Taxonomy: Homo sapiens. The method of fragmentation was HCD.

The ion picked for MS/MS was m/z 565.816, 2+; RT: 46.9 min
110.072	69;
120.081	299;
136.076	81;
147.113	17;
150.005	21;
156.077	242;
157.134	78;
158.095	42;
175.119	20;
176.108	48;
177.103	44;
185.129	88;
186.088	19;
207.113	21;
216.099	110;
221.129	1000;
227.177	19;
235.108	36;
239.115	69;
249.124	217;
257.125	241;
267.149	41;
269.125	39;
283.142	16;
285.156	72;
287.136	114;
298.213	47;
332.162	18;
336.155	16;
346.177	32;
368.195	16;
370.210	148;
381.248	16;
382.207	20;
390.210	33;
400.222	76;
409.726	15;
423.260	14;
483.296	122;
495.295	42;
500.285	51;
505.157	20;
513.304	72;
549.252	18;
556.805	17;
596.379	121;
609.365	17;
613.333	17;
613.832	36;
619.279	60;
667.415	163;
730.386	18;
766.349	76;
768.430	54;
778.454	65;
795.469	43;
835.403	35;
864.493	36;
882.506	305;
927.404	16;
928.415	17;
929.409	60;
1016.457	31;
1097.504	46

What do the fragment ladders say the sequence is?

In neutral form, the 2+ precursor at m/z 565.816 has a mass of 1129.617 Da.

The y ladder begins at 19.018 (water plus a proton) and is read from the C-terminus:
y1 156.077: +137.059 = H
y2 257.125: +101.048 = T
y3 370.210: +113.085 = L/I
y4 483.296: +113.086 = L/I
y5 596.379: +113.083 = L/I
y6 667.415: +71.036 = A
y7 795.469: +128.054 = Q
y8 882.506: +87.037 = S
From: last y ion; to: whole peptide (MH+); difference: 248.12 = possibly F + T (order not shown)

b series (read from the N-terminus; start 1.007, a proton):
b2 249.124: +248.117 = possibly F + T (order not shown)
b3 336.155: +87.031 = S

Combined: {248.117}SQALLLTH. These steps give only the mass of each gap. L is written for L/I.

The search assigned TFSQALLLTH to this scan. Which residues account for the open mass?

The gap of 248.117 is TF, calculated 248.116.
Peptide mass: 1129.613 Da (calculated).

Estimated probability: 99%
Fragment assignments:
- imm H, 110.072
- imm F, 120.081
- y1, 156.077
- internal-AL-CO, 157.134
- internal-AL, 185.129
- internal-FS-CO, 207.113
- internal-SQ, 216.099
- a2, 221.129
- internal-LL, 227.177
- internal-FS, 235.108
- y2-H2O, 239.115
- b2, 249.124
- y2, 257.125
- internal-SQA-H2O, 269.125
- internal-SQA, 287.136
- internal-ALL, 298.213
- b3, 336.155
- y3, 370.210
- internal-SQAL, 400.222
- y4, 483.296
- p-H2O^2+, 556.805
- y5, 596.379
- y6, 667.415
- y7-NH3, 778.454
- y7, 795.469
- y8-H2O, 864.493
- y8, 882.506